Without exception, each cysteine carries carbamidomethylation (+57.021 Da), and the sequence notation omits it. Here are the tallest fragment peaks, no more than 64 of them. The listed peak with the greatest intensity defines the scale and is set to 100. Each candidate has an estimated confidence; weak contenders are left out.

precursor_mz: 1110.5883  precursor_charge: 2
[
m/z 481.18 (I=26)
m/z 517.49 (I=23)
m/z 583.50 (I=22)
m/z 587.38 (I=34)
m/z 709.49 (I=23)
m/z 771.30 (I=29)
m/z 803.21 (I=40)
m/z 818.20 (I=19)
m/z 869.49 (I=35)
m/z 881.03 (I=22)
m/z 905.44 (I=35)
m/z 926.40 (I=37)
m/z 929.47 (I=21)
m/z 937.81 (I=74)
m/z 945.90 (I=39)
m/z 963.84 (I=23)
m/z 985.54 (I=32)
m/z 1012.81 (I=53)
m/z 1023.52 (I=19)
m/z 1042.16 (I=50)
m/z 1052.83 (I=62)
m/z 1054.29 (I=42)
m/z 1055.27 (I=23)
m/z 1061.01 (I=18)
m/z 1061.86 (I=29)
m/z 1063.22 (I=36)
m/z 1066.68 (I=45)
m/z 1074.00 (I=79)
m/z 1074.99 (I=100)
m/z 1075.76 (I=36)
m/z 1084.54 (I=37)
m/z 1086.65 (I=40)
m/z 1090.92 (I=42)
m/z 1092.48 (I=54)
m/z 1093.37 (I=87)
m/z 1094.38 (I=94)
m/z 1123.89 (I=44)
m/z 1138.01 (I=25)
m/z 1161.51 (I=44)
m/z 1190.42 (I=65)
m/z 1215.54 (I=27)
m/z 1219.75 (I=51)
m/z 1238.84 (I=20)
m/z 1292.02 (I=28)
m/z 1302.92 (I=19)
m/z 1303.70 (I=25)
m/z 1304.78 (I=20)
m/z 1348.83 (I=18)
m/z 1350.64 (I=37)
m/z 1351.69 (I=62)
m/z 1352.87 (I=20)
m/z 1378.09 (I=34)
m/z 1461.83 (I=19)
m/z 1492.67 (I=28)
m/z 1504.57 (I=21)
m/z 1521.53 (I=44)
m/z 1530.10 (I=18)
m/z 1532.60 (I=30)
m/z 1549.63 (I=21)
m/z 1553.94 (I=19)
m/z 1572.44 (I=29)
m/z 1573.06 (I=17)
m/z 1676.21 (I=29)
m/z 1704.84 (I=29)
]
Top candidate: AEFPAAIAVLDGFGSGSLTLQR
Reliability: 0.65
Alternative assignments: SIICLSEISELGLMELTRR, 0.10
Different peptides fit this precursor.
Precursor neutral mass: 2219.162 Da
Fragment annotation for the first candidate:
[
m/z 481.18 (I=26) none
m/z 517.49 (I=23) y4
m/z 583.50 (I=22) none
m/z 587.38 (I=34) b6
m/z 709.49 (I=23) none
m/z 771.30 (I=29) b8
m/z 803.21 (I=40) none
m/z 818.20 (I=19) none
m/z 869.49 (I=35) none
m/z 881.03 (I=22) none
m/z 905.44 (I=35) none
m/z 926.40 (I=37) none
m/z 929.47 (I=21) none
m/z 937.81 (I=74) none
m/z 945.90 (I=39) none
m/z 963.84 (I=23) none
m/z 985.54 (I=32) none
m/z 1012.81 (I=53) none
m/z 1023.52 (I=19) none
m/z 1042.16 (I=50) none
m/z 1052.83 (I=62) none
m/z 1054.29 (I=42) none
m/z 1055.27 (I=23) none
m/z 1061.01 (I=18) none
m/z 1061.86 (I=29) none
m/z 1063.22 (I=36) none
m/z 1066.68 (I=45) none
m/z 1074.00 (I=79) none
m/z 1074.99 (I=100) y21^2
m/z 1075.76 (I=36) none
m/z 1084.54 (I=37) none
m/z 1086.65 (I=40) none
m/z 1090.92 (I=42) none
m/z 1092.48 (I=54) none
m/z 1093.37 (I=87) none
m/z 1094.38 (I=94) none
m/z 1123.89 (I=44) none
m/z 1138.01 (I=25) none
m/z 1161.51 (I=44) none
m/z 1190.42 (I=65) none
m/z 1215.54 (I=27) none
m/z 1219.75 (I=51) none
m/z 1238.84 (I=20) none
m/z 1292.02 (I=28) none
m/z 1302.92 (I=19) b13
m/z 1303.70 (I=25) none
m/z 1304.78 (I=20) none
m/z 1348.83 (I=18) none
m/z 1350.64 (I=37) y13
m/z 1351.69 (I=62) none
m/z 1352.87 (I=20) none
m/z 1378.09 (I=34) none
m/z 1461.83 (I=19) none
m/z 1492.67 (I=28) none
m/z 1504.57 (I=21) none
m/z 1521.53 (I=44) none
m/z 1530.10 (I=18) none
m/z 1532.60 (I=30) none
m/z 1549.63 (I=21) none
m/z 1553.94 (I=19) none
m/z 1572.44 (I=29) none
m/z 1573.06 (I=17) none
m/z 1676.21 (I=29) none
m/z 1704.84 (I=29) y17
]

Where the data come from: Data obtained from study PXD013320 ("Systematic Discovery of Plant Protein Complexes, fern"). The sample was prepared from Ceratopteris richardii. Experimental condition: run type: fraction series; material: frond extract; extract: native extract, size exclusion chromatography. The proteins had been digested by trypsin. MS/MS acquired on Orbitrap Fusion. Fragment masses are of low resolution, good to about 0.5 m/z.